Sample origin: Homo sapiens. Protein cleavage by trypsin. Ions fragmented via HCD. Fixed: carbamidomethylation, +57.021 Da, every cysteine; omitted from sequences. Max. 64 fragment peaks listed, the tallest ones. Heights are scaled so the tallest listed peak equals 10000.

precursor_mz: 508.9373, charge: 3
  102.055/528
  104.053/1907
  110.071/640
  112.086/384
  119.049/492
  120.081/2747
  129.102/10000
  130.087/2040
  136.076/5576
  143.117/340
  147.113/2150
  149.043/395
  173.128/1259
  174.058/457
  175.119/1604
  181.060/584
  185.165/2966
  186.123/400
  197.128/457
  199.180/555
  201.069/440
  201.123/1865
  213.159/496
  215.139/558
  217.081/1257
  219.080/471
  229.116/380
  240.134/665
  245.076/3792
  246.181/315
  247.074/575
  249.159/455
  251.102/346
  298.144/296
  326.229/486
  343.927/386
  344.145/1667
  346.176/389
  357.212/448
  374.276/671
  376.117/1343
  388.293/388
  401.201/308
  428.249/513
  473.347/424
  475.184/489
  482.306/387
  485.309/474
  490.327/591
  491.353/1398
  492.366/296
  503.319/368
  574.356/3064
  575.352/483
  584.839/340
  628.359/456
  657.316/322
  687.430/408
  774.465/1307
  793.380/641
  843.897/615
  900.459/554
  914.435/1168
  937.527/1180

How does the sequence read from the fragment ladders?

For the precursor at m/z 508.9373 in charge state 3+, the neutral mass is 1523.790 Da.

y ions in order from the C-terminus, measured from water plus a proton (19.018):
y1 147.113: +128.095 = K
y2 246.181: +99.068 = V
y3 374.276: +128.095 = K
y4 503.319: +129.043 = E
y5 574.356: +71.037 = A
y6 687.430: +113.074 = L/I
y7 774.465: +87.035 = S
y8 937.527: +163.062 = Y
How far from the last y ion to MH+? 587.27 = a gap (residues unknown)

Starting from a proton (1.007), the b series reads from the N-terminus:
b2 247.074: +246.067 = a mass that would fit D + M
b3 376.117: +129.043 = E
b4 475.184: +99.067 = V

Between the cleavages of b 475.184 and y 937.527, by the precursor mass: 113.09 = L/I

Combined: <246.067>EVLYSLAEKVK. These steps give only the mass of each gap. I and L are not distinguished.

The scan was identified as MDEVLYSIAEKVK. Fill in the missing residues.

MD accounts for the 246.067 gap (calc. 246.067).
The peptide's calculated mass is 1523.791 Da.

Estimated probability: 0.99
Assigned peaks: 102.055 imm(E) | 104.053 imm(M) | 129.102 y1-H2O | 130.087 y1-NH3 | 136.076 imm(Y) | 147.113 y1 | 219.080 a2 | 246.181 y2 | 247.074 b2 | 344.145 internal DEV | 357.212 internal EKV | 374.276 y3 | 376.117 b3 | 401.201 internal SIAE | 428.249 internal AEKV | 475.184 b4 | 485.309 y4-H2O | 503.319 y4 | 574.356 y5 | 575.352 y10++ | 687.430 y6 | 774.465 y7 | 937.527 y8